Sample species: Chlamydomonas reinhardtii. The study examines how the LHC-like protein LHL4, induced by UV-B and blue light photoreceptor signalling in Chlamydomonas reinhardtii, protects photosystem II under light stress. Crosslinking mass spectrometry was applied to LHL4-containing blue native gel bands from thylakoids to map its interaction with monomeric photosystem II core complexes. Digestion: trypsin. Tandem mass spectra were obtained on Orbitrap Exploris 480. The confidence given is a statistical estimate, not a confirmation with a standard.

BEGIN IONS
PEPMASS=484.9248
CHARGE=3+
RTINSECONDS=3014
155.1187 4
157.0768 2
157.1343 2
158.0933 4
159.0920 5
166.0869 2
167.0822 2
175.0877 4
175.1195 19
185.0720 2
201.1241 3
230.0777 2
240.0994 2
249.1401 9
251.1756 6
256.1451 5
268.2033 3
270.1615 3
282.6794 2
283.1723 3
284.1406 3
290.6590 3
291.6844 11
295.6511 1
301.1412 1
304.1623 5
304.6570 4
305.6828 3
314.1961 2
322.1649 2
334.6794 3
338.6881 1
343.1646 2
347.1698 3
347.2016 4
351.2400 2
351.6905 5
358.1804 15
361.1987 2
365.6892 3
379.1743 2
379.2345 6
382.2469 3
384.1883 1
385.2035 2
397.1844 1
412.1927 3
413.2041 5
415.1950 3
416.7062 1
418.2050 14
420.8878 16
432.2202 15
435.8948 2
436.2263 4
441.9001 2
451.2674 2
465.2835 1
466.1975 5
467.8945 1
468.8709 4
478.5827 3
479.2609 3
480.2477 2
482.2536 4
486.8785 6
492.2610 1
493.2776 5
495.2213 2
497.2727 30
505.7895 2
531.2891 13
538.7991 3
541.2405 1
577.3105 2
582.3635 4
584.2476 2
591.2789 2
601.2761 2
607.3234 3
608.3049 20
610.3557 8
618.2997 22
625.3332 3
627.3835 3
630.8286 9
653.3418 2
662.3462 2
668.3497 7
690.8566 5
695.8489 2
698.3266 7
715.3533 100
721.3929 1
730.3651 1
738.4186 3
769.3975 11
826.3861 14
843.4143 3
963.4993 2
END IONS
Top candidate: (+26)-LKNDIQPWQER
Probability: 0.90
Next best: nothing close
Monoisotopic mass: 1451.7521 Da
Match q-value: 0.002
Protein: Photosystem II CP43 reaction center protein (psbC, P10898)
Position in protein: 368-378
Organism: Chlamydomonas reinhardtii
Stretches of unproven order: L1-K2
Annotation: 715.3533 y5, 497.2727 b4, 618.2997 y4, 175.1195 y1, 358.1804 y5++, 432.2202 y3, 826.3861 y6-NH3, 630.8286 b10-H2O++, 249.1401 b4++, 610.3557 b5, 698.3266 y5-NH3, 251.1756 b2-NH3, 159.0920 imm. W, 256.1451 PW-CO internal, 413.2041 y6-H2O++, 304.1623 y2, 582.3635 a5, 158.0933 y1-NH3, 305.6828 b5++, 415.1950 y3-NH3, 268.2033 b2, 738.4186 b6, 284.1406 PW internal, 382.2469 b3, 479.2609 b4-H2O, 843.4143 y6, 601.2761 y4-NH3, 230.0777 ND internal, 480.2477 b4-NH3, 343.1646 NDI internal, 361.1987 b6-NH3++, 541.2405 PWQE internal, 721.3929 b6-NH3, 301.1412 y4-NH3++